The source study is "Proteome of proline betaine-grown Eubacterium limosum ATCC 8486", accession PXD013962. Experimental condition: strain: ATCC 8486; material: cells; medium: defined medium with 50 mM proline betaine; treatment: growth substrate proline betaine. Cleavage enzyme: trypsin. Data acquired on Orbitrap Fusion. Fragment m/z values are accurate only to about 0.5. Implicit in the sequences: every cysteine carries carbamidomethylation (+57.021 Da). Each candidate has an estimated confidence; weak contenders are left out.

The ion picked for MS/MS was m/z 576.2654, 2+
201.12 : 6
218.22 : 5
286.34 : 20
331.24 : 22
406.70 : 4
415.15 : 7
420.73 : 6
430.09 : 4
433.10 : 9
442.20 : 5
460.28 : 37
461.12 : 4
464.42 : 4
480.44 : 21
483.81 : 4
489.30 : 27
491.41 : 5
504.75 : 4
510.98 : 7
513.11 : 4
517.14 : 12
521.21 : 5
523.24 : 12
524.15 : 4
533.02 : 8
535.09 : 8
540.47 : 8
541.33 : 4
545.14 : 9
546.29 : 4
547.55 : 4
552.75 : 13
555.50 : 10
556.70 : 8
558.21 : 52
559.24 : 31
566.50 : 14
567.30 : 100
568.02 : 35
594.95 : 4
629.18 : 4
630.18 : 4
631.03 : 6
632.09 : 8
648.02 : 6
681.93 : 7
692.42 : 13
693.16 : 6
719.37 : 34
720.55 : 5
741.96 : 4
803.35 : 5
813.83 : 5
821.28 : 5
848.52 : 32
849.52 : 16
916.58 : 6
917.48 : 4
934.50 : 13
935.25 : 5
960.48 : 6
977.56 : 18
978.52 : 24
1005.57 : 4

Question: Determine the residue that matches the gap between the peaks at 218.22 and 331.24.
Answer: Measured gap 113.02 versus residue mass 113.08: a match to leucine or isoleucine (L/I).

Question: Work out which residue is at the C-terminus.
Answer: That is lysine (K).

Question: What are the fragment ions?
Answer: [(218.22, "y_2"), (331.24, "y_3"), (460.28, "y_4"), (719.37, "y_6"), (848.52, "y_7"), (977.56, "y_8"), (489.30, "y_8++"), (533.02, "y_9++"), (433.10, "b_4"), (692.42, "b_6"), (821.28, "b_7"), (934.50, "b_8"), (1005.57, "b_9"), (201.12, "y_2-NH3"), (442.20, "y_4-H2O"), (960.48, "y_8-NH3"), (480.44, "y_8-H2O++"), (415.15, "b_4-H2O"), (803.35, "b_7-H2O"), (567.30, "parent-H2O++"), (461.12, "y_4 isotope"), (720.55, "y_6 isotope"), (849.52, "y_7 isotope")]

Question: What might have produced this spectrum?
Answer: SSEECVEIAK (secure)

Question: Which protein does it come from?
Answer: Acetyl-CoA decarbonylase/synthase complex subunit delta (acsD, A0AAC9QTQ6), residues 104 to 113.

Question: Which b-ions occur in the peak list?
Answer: b4, b6, b7, b8 and b9.

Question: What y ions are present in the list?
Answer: y2, y3, y4, y6, y7, y8 and y9.

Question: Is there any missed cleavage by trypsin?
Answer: Missed sites: 0.